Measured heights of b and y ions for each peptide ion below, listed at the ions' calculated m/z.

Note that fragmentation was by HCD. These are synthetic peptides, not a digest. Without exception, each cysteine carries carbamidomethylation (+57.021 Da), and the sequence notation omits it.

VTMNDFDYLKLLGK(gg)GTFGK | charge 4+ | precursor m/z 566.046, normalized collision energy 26
147.113:50 y(1)
201.123:599 b(2)
204.134:90 y(2)
351.203:80 y(3)
376.208:70 y(6)++
404.719:120 y(7)++
425.931:20 y(11)+++
446.207:40 b(4)
452.250:80 y(4)
461.261:80 y(8)++
480.285:140 y(12)+++
509.272:310 y(5)
517.803:30 y(9)++
518.628:20 y(13)+++
561.234:250 b(5)
567.651:40 y(14)+++
581.851:230 y(10)++
605.993:60 y(15)+++
638.393:290 y(11)++
644.007:250 y(16)+++
670.831:40 b(11)++
687.687:999 y(17)+++
719.924:410 y(12)++
721.370:559 y(18)+++
751.410:80 y(6)
777.438:619 y(13)++
808.431:240 y(7)
823.329:100 b(7)
850.972:270 y(14)++
908.486:410 y(15)++
921.515:180 y(8)
965.507:779 y(16)++
1034.599:50 y(9)

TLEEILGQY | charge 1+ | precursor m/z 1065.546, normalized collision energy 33
215.139:350 b(2)
310.140:70 y(2)
344.182:360 b(3)
367.161:60 y(3)
473.224:999 b(4)
480.245:60 y(4)
586.308:390 b(5)
593.329:30 y(5)
699.392:70 b(6)
756.414:30 b(7)
884.472:20 b(8)

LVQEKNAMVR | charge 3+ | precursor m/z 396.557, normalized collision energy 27
175.119:317 y(1)
213.160:609 b(2)
274.187:195 y(2)
341.218:24 b(3)
359.705:146 y(6)++
405.228:268 y(3)
424.226:926 y(7)++
476.265:682 y(4)
488.256:536 y(8)++
537.790:950 y(9)++
590.308:560 y(5)
598.356:707 b(5)
718.403:999 y(6)
847.445:268 y(7)

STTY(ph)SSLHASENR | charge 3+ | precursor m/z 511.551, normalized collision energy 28
175.119:20 y(1)
189.087:150 b(2)
289.162:100 y(2)
357.170:180 y(6)++
413.712:20 y(7)++
418.204:20 y(3)
457.228:40 y(8)++
500.744:160 y(9)++
505.237:180 y(4)
576.274:350 y(5)
622.259:460 y(10)++
672.783:999 y(11)++
713.333:190 y(6)
723.306:70 y(12)++
826.417:40 y(7)
913.449:20 y(8)
1000.481:40 y(9)

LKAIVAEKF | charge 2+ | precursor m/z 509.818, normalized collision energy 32
166.086:180 y(1)
242.186:410 b(2)
294.181:490 y(2)
313.223:290 b(3)
423.224:150 y(3)
426.307:70 b(4)
453.276:360 y(8)++
494.261:290 y(4)
525.376:70 b(5)
593.329:370 y(5)
596.413:60 b(6)
706.413:260 y(6)
725.456:100 b(7)
777.451:999 y(7)
853.551:30 b(8)
905.545:90 y(8)

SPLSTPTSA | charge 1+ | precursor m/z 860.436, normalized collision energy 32
185.092:320 b(2)
278.135:150 y(3)
298.176:559 b(3)
375.187:999 y(4)
385.208:190 b(4)
486.256:170 b(5)

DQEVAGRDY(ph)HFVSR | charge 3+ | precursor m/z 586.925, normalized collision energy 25
175.119:30 y(1)
244.093:310 b(2)
262.151:10 y(2)
323.177:40 y(5)++
361.219:30 y(3)
373.135:180 b(3)
444.692:280 y(6)++
472.204:50 b(4)
508.288:80 y(4)
543.241:90 b(5)
608.767:230 y(9)++
626.243:70 b(10)++
644.285:619 y(10)++
693.819:619 y(11)++
699.777:10 b(11)++
758.341:999 y(12)++
871.390:100 b(8)

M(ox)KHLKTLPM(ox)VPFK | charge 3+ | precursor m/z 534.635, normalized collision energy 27
147.113:150 y(1)
276.138:200 b(2)
294.181:30 y(2)
327.691:290 b(5)++
367.699:589 y(6)++
378.215:150 b(6)++
391.234:200 y(3)
413.197:40 b(3)
424.241:70 y(7)++
434.757:959 b(7)++
483.284:30 b(8)++
490.302:50 y(4)
526.281:160 b(4)
538.812:70 y(9)++
556.801:50 b(9)++
595.354:60 y(10)++
606.336:180 b(10)++
637.338:50 y(5)
654.376:120 b(5)
654.862:70 b(11)++
663.884:440 y(11)++
727.931:40 y(12)++
728.396:160 b(12)++
734.391:999 y(6)
755.423:40 b(6)
847.475:60 y(7)
868.507:110 b(7)
948.522:150 y(8)
1076.617:30 y(9)

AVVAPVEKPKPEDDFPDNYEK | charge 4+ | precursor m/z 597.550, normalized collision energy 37
147.113:240 y(1)
171.113:999 b(2)
270.181:260 b(3)
276.155:170 y(2)
341.218:50 b(4)
383.174:350 y(6)++
439.219:180 y(3)
456.709:20 y(7)++
553.262:380 y(4)
650.642:30 y(16)+++
668.289:220 y(5)
682.993:340 y(17)+++
684.783:190 y(11)++
706.672:50 y(18)+++
738.391:40 b(14)++
748.831:70 y(12)++
765.341:919 y(6)
797.357:200 y(13)++
861.404:150 y(14)++
912.410:240 y(7)
925.926:210 y(15)++
975.460:140 y(16)++
1023.986:170 y(17)++
1027.437:100 y(8)
1059.505:40 y(18)++
1142.464:90 y(9)
1271.506:40 y(10)
1368.559:300 y(11)
1496.654:20 y(12)
1593.707:120 y(13)
1850.844:10 y(15)

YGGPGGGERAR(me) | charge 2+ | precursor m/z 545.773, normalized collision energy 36
189.135:529 y(1)
221.092:360 b(2)
260.172:120 y(2)
278.114:260 b(3)
301.672:30 y(5)++
330.183:70 y(6)++
358.694:30 y(7)++
407.220:929 y(8)++
416.273:190 y(3)
435.731:999 y(9)++
451.709:20 b(10)++
464.241:939 y(10)++
602.337:30 y(5)
659.358:100 y(6)
716.380:120 y(7)
813.433:40 y(8)
831.374:130 b(9)
870.454:30 y(9)
902.411:130 b(10)
927.476:90 y(10)